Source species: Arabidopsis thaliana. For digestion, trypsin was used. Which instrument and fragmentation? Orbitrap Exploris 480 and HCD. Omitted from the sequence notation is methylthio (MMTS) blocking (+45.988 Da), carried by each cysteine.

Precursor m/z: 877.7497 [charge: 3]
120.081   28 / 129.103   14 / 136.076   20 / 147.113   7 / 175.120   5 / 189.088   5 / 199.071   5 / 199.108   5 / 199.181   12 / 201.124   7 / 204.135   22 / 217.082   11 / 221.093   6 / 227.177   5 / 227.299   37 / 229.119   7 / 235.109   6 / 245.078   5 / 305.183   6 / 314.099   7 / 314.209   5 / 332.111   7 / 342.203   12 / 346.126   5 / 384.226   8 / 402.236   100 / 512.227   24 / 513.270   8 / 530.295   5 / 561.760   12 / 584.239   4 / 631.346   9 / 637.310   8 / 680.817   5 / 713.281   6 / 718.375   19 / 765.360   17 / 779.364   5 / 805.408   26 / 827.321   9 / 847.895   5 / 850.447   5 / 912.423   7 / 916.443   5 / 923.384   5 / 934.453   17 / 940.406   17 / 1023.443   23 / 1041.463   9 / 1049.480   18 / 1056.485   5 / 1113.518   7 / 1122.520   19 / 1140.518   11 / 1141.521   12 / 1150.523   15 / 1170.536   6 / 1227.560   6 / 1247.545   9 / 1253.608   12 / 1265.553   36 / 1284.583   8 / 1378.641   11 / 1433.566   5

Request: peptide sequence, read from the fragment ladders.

The 3+ precursor at m/z 877.7497 corresponds to a neutral mass of 2630.227 Da.

y series from the C-terminal end, starting value H2O + H+ (19.018):
y1 147.113: +128.095 = K
y2 204.135: +57.022 = G
y3 305.183: +101.048 = T
y4 402.236: +97.053 = P
y5 530.295: +128.059 = Q
y6 631.346: +101.051 = T
y7 718.375: +87.029 = S
y8 805.408: +87.033 = S
y9 934.453: +129.045 = E
y10 1049.480: +115.027 = D
y11 1150.523: +101.043 = T
y12 1265.553: +115.030 = D
y13 1378.641: +113.088 = L/I
Remaining mass between the last y ion and MH+: 1252.59 = unidentified residues

With a proton (1.007) as the starting point, the b ladder from the N-terminus reads:
b2 221.093: +220.086 = tentatively G + Y, order unknown
b? 584.239: +363.146 = unidentified residues
b? 713.281: +129.042 = E
b? 827.321: +114.040 = N
b? 940.406: +113.085 = L/I
b? 1041.463: +101.057 = T
b? 1140.518: +99.055 = V
b? 1253.608: +113.090 = L/I

What the steps support is <gap 220.086><gap 363.146>ENLTVLLDTDESSTQPTGK; they leave the rest open. Each L may be isoleucine.

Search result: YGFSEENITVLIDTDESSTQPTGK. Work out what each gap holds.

YG weighs 220.085, for the gap of 220.086.
FSE weighs 363.143, for the gap of 363.146.
Whole peptide: calculated 2630.224 Da, measured 2630.227.

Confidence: secure
Assigned peaks: 147.11 y1; 204.14 y2; 305.18 y3; 402.24 y4; 530.30 y5; 631.35 y6; 718.38 y7; 805.41 y8; 934.45 y9; 1049.48 y10; 1150.52 y11; 1265.55 y12; 1378.64 y13; 221.09 b2; 584.24 b5; 713.28 b6; 827.32 b7; 940.41 b8; 1041.46 b9; 1140.52 b10; 1253.61 b11; 129.10 y1-18; 384.23 y4-18; 513.27 y5-17; 916.44 y9-18; 1247.55 y12-18; 680.82 y13-18^2+; 923.38 b8-17; 1023.44 b9-18; 1122.52 b10-18; 189.09 internal ST; 199.07 internal SE-18; 199.11 internal PT; 199.18 internal LI-28; 201.12 internal TV; 217.08 internal SE; 227.18 internal LI; 229.12 internal ID; 235.11 internal FS; 245.08 internal DE; 314.10 internal DTD-18; 314.21 internal ITV; 332.11 internal DTD; 342.20 internal LID; 346.13 internal SEE; 120.08 imm(F); 136.08 imm(Y); 1141.52 b10 M+1